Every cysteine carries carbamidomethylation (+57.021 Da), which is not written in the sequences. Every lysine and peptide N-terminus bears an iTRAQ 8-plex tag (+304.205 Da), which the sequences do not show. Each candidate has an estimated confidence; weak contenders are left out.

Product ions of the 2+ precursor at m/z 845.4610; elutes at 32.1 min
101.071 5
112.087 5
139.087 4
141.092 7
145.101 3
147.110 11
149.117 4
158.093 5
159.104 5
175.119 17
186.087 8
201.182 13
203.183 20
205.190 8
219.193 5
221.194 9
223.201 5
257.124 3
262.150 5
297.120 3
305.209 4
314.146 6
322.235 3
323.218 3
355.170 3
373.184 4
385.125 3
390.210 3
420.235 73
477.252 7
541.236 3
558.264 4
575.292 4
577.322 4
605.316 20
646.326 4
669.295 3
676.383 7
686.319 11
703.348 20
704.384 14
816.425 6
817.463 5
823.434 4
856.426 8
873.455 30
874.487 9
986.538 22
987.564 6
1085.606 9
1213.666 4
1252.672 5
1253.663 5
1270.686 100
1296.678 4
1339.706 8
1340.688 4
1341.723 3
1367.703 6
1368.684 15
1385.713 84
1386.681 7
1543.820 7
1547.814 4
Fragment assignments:
mz,ion
175.119,y1 +R
262.150,y2 +S
390.210,y3 +Q
575.292,y5 +GQ
646.326,y6 +A
703.348,y7 +G
816.425,y8 +I
873.455,y9 +G
986.538,y10 +I
1085.606,y11 +V
1213.666,y12 +Q
1270.686,y13 +G
420.235,b1 +N[Deamidated]
477.252,b2 +G
605.316,b3 +Q
704.384,b4 +V
817.463,b5 +I
874.487,b6 +G
987.564,b7 +I
158.093,y1-NH3
373.184,y3-NH3
558.264,y5-NH3
686.319,y7-NH3
856.426,y9-NH3
1252.672,y13-H2O
1253.663,y13-NH3
577.322,a3
186.087,internal GQ
257.124,internal QQ
314.146,internal GQQ
101.071,imm Q
112.087,imm R-NH3
Putative IDs: {"N[Deamidated]GQVIGIGAGQQSR": 0.99}
PTMs: deamidation on N1 | Calculated mass: 1688.9113 Da | Explained intensity: 61% | Bond coverage: 12 of 13 | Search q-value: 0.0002 | Source protein: Bifunctional purine biosynthesis protein ATIC (ATIC, A0A452F6I8) | Position in protein: 438-451 | Organism: Capra hircus | Neutral mass: 1688.907 Da | Residues the ladder does not order: G10-Q11

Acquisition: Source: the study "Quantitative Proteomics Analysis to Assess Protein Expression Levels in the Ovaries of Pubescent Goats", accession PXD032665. The sample derives from Capra hircus. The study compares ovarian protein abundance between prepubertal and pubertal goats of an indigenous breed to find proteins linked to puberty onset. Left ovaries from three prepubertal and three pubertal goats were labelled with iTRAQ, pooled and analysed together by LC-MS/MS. Experimental condition: strain: Anhui white goat; material: ovary; itraq mix: prepubertal and pubertal ovaries. The proteins had been digested by trypsin. Mass spectrometer used: Q Exactive HF.